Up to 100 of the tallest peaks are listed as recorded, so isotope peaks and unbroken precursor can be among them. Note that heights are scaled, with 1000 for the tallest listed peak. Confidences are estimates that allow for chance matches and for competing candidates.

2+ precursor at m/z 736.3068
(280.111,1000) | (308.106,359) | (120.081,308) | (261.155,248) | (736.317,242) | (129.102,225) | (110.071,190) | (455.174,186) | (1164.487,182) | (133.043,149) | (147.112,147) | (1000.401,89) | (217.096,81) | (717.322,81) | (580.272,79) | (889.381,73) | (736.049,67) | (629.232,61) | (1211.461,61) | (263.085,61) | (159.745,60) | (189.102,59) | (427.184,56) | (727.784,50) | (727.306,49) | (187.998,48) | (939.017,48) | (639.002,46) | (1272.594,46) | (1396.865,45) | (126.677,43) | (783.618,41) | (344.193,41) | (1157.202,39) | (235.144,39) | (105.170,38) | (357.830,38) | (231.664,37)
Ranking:
1) C[Carbamidomethyl]FFQGDHGFDNK - 99%
Modifications: carbamidomethylation on C1
Elemental formula: C65H86N18O20S
Calculated monoisotopic mass: 1470.5986 Da
Mass error: +0.3 ppm
Cleavages seen: 7 of 11
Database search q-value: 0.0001
Source protein: Autotaxin (ENPP2, Q13822)
Position in protein: 469-480
Species: Homo sapiens
Neutral mass: 1470.599 Da
Marked peaks:
imm. H: 110.071
imm. F: 120.081
y1-H2O: 129.102
a1: 133.043
y1: 147.112
y2: 261.155
a2: 280.111
b2: 308.106
a3: 427.184
b3: 455.174
y5: 580.272
y6: 717.322
precursor-H2O^2: 727.306
precursor-NH3^2: 727.784
y8: 889.381
y9-NH3: 1000.401
y10: 1164.487
b10: 1211.461

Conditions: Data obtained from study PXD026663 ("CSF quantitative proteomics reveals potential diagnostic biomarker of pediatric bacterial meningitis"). The sample was taken from Homo sapiens. The digestion used trypsin. Instrument of acquisition: Q Exactive. The peak lists were processed by MaxQuant, which moves fragments of known charge to their 1+ m/z.